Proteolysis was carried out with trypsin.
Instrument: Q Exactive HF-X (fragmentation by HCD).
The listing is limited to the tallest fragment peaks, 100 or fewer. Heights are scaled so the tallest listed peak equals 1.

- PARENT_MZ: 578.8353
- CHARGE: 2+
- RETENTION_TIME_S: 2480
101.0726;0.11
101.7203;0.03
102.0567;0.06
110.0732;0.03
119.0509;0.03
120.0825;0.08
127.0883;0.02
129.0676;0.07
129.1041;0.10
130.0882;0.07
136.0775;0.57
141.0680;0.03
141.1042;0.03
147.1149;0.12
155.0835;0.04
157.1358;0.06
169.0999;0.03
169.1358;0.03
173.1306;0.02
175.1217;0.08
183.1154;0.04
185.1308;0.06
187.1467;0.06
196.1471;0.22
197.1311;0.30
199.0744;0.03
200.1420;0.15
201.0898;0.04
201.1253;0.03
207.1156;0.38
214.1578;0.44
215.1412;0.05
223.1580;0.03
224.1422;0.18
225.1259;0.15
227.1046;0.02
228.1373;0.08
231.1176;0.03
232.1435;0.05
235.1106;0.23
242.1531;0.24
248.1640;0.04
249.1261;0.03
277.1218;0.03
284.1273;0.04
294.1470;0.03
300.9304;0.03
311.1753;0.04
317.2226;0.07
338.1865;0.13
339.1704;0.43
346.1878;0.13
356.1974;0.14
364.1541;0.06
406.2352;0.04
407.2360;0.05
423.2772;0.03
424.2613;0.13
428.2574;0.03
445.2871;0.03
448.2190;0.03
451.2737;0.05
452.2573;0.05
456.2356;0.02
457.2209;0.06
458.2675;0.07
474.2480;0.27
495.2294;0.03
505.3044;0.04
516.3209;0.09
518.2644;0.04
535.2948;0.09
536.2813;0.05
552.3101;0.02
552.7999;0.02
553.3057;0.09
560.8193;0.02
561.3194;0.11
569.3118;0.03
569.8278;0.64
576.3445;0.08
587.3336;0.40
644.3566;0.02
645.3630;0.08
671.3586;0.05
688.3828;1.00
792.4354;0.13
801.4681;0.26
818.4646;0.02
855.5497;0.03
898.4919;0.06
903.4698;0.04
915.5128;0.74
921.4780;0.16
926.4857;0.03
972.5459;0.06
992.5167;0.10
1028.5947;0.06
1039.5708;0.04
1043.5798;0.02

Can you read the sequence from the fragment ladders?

The neutral mass of the precursor (m/z 578.8353, 2+) is 1155.656 Da.

Reading from the C-terminal end, the y series starts at water plus a proton (19.018):
y1 175.1217: +156.1039 = R
y2 232.1435: +57.0218 = G
y3 346.1878: +114.0443 = N
y4 474.2480: +128.0602 = Q
y5 587.3336: +113.0856 = L/I
y6 688.3828: +101.0492 = T
y7 801.4681: +113.0853 = L/I
y8 915.5128: +114.0447 = N
y9 1028.5947: +113.0819 = L/I
The whole peptide (MH+) lies 128.07 above the last y ion, matching Q

b ions, from the N-terminus, starting at a proton (1.007):
b2 242.1531: +241.1458 = a gap (could be L/I + Q, in either order)
b3 356.1974: +114.0443 = N

The spectrum is assigned to QLNITLQNGR, calculated mass 1155.636 Da. Telling L from I takes more than these masses.

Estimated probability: 0.99
Fragment ions: a1 (101.07); y1 (175.12); int IT-CO (187.15); int IT-H2O (197.13); int LN-CO (200.14); a2 (214.16); int IT (215.14); b2-H2O (224.14); b2-NH3 (225.13); int LN (228.14); y2 (232.14); b2 (242.15); b3-H2O (338.19); b3-NH3 (339.17); y3 (346.19); b3 (356.20); b4-H2O (451.27); b4-NH3 (452.26); y4-H2O (456.24); y4-NH3 (457.22); y4 (474.25); b5-NH3 (553.31); prec-H2O++ (569.83); y5 (587.33); y6-NH3 (671.36); y6 (688.38); y7 (801.47); y8-NH3 (898.49); y8 (915.51); y9 (1028.59)
Likely also present: YAEFEAQGLK, 2+, precursor 578.30. Ions: y1 (147.11); b2 (235.11); y3 (317.22); b3 (364.15); y5 (516.32); y6 (645.36); y7 (792.44); y8 (921.48); y9 (992.52)